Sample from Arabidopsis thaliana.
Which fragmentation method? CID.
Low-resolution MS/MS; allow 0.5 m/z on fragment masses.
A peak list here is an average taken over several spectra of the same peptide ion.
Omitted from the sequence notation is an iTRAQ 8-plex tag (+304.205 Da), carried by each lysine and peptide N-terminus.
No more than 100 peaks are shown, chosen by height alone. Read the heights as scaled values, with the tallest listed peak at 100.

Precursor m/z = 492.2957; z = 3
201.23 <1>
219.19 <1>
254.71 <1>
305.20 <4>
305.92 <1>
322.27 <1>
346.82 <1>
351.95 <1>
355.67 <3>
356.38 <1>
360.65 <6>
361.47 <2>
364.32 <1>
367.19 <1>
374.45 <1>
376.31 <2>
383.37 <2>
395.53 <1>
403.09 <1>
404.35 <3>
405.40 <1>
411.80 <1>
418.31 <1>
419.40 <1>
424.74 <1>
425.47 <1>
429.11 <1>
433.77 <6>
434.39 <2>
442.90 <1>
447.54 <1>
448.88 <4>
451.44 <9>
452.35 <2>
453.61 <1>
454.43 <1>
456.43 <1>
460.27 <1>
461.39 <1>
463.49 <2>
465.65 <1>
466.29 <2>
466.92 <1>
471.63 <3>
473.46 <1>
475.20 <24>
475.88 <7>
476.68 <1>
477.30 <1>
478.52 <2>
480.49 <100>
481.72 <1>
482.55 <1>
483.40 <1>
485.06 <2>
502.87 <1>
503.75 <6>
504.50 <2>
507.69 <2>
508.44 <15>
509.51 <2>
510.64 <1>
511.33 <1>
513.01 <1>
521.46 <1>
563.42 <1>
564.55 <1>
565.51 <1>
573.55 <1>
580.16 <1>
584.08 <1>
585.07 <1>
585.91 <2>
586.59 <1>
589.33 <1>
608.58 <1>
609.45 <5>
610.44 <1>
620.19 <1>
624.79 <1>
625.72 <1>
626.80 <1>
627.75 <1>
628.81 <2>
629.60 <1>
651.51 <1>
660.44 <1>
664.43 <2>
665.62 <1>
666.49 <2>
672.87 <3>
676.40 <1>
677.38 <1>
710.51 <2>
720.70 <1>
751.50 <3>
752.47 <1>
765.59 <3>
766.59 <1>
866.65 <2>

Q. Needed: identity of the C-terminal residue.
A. Lysine, symbol K.

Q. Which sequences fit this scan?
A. VFDVTTGK, firm, 99%

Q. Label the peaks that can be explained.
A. y3++ at 305.20; y4++ at 355.67; a1+ at 376.31; b1+ at 404.35; b1+ iso1 at 405.40; b5++ at 433.77; y1+ at 451.44; y1+ iso1 at 452.35; b6-H2O++ at 475.20; y2+ at 508.44; y2+ iso1 at 509.51; y3+ at 609.45; y3+ iso1 at 610.44; b4+ at 765.59; b4+ iso1 at 766.59

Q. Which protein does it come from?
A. Probable steroid-binding protein 3 (MP3, Q9SK39), residues 28 to 35.

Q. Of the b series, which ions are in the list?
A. b1, b4 and b5.

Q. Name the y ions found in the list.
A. y1, y2, y3 and y4.

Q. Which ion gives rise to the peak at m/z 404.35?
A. m/z 404.35 = b1+; the first residue (V), charge 1+.